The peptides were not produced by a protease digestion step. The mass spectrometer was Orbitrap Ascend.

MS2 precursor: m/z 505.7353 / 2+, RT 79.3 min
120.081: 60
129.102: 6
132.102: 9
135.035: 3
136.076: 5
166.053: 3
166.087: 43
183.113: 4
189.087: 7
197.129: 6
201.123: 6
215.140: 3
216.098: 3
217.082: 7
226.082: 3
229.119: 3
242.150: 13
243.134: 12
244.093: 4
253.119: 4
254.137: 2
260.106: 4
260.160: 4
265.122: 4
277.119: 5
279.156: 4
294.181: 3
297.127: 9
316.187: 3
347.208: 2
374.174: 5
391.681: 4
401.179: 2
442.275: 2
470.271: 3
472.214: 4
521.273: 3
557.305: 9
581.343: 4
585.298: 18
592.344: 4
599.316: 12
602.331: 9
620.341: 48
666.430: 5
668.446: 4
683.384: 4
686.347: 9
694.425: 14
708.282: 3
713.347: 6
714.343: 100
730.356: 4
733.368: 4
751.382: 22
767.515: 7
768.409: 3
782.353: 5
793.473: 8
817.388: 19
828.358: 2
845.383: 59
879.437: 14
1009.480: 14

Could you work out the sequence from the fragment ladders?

Precursor record: m/z 505.7353 | charge 2+ | neutral mass 1009.456 Da.

The b-ion series, read from the N-terminus, with a start of 1.007 (one proton):
b(n) 401.179: +400.172 = residues not identified by this step
b(n) 472.214: +71.035 = A
b(n) 585.298: +113.084 = L/I
b(n) 714.343: +129.045 = E
b(n) 845.383: +131.040 = M
Subtracting water and the last b ion from MH+: 147.07 = F

From these steps alone: [gap 400.172]ALEMF. L = Leu or Ile.

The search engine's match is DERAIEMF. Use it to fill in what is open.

The gap of 400.172 is DER, calculated 400.171.
Peptide mass: 1009.454 Da (calculated).

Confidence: 99%
Fragment annotation: 120.081 imm(F), 166.087 y1, 215.140 internal IE-CO, 217.082 a2, 243.134 internal IE, 297.127 y2, 374.174 internal IEM, 401.179 b3, 470.271 internal ERAI, 472.214 b4, 557.305 a5, 585.298 b5, 686.347 a6, 714.343 b6, 817.388 a7, 828.358 b7-NH3, 845.383 b7
Probable second peptide in the scan: KAFSSVMQL (2+, m/z 505.77): 132.102 y1, 260.160 y2, 347.208 b3, 521.273 b5, 620.341 b6, 751.382 b7, 879.437 b8